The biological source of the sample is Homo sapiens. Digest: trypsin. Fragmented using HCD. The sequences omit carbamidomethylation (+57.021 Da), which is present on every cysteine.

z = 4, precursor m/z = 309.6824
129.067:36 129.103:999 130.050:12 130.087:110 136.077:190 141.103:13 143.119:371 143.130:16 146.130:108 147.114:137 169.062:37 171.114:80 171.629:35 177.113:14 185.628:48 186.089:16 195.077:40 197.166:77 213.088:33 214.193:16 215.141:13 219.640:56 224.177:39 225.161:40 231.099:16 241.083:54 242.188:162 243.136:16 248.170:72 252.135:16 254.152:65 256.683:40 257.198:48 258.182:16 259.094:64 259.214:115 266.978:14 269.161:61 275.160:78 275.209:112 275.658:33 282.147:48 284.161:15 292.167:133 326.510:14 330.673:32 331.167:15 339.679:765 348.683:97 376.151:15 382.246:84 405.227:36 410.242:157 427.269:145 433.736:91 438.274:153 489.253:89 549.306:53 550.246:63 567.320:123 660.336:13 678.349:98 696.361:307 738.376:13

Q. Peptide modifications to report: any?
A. Modifications to report: none.

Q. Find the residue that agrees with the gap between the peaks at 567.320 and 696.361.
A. Measured gap 129.041 versus residue mass 129.043: a match to glutamate (E).

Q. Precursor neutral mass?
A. The calculation (m/z − 1.00728) × 4 returns 1234.700 Da.

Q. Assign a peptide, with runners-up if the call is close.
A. KIQGIEEYKK
Confidence: 0.99
Alternative assignments: n/a

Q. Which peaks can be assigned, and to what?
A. 147.114 -> y1, 275.209 -> y2, 438.274 -> y3, 219.640 -> y3^2+, 567.320 -> y4, 284.161 -> y4^2+, 696.361 -> y5, 348.683 -> y5^2+, 405.227 -> y6^2+, 433.736 -> y7^2+, 242.188 -> b2, 185.628 -> b3^2+, 427.269 -> b4, 129.103 -> y1-H2O, 130.087 -> y1-NH3, 257.198 -> y2-H2O, 258.182 -> y2-NH3, 549.306 -> y4-H2O, 275.160 -> y4-H2O^2+, 678.349 -> y5-H2O, 339.679 -> y5-H2O^2+, 489.253 -> y8-NH3^2+, 224.177 -> b2-H2O, 225.161 -> b2-NH3, 177.113 -> b3-NH3^2+, 410.242 -> b4-NH3, 214.193 -> a2, 143.119 -> int. GI-CO, 171.114 -> int. GI, 186.089 -> int. QG, 215.141 -> int. IE-CO, 231.099 -> int. EE-CO, 241.083 -> int. EE-H2O, 243.136 -> int. IE, 259.094 -> int. EE, 292.167 -> int. YK, 136.077 -> imm(Y)

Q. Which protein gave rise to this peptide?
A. Cytoplasmic dynein 1 light intermediate chain 1 (DYNC1LI1, Q9Y6G9), residues 86 to 95.

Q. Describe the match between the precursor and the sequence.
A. A theoretical m/z of 309.6803 puts the error at +6.7 ppm.